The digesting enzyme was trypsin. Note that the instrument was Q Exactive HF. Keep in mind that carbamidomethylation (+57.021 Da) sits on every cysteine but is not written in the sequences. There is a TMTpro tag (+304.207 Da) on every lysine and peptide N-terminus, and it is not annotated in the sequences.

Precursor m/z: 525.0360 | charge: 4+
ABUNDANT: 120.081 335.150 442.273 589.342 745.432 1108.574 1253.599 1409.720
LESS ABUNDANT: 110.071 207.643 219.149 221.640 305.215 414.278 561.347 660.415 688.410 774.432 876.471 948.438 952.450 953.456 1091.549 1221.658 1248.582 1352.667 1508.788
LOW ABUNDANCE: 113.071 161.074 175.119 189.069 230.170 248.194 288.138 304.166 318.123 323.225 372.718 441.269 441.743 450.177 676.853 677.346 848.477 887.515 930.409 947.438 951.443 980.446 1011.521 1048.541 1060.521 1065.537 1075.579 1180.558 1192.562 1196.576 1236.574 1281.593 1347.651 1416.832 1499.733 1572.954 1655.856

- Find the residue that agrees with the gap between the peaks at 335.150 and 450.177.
  That is a gap of 115.027, so it matches aspartate (D) (residue mass 115.027).

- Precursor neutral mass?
  2096.115 Da, i.e. (m/z − 1.00728) × 4.

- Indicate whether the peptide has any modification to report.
  No.

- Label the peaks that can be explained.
  - 175.119: y1
- 335.150: y2
- 450.177: y3
- 441.743: y4^2+
- 1011.521: y5
- 1108.574: y6
- 1221.658: y7
- 676.853: y8^2+
- 1409.720: y9
- 1508.788: y10
- 1655.856: y11
- 442.273: b1
- 221.640: b1^2+
- 589.342: b2
- 688.410: b3
- 745.432: b4
- 876.471: b5
- 318.123: y2-NH3
- 1091.549: y6-NH3
- 414.278: a1
- 561.347: a2
- 660.415: a3
- 848.477: a5
- 161.074: internal GM-CO
- 189.069: internal GM
- 288.138: internal VGM
- 304.166: internal FVG
- 774.432: internal PEKD
- 110.071: H immonium
- 120.081: F immonium
- 305.215: tag ion

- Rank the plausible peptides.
  1) HFVGMLPEKDCR [confident, 99%]

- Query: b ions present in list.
  b1, b2, b3, b4 and b5.

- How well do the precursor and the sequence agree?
  m/z (calc) = 525.0362; error = -0.4 ppm.

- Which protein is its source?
  Destrin (Dstn, Q7M0E3), residues 70 to 81 (not unique: other genes encoding it, 1).

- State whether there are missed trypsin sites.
  1, namely after K9.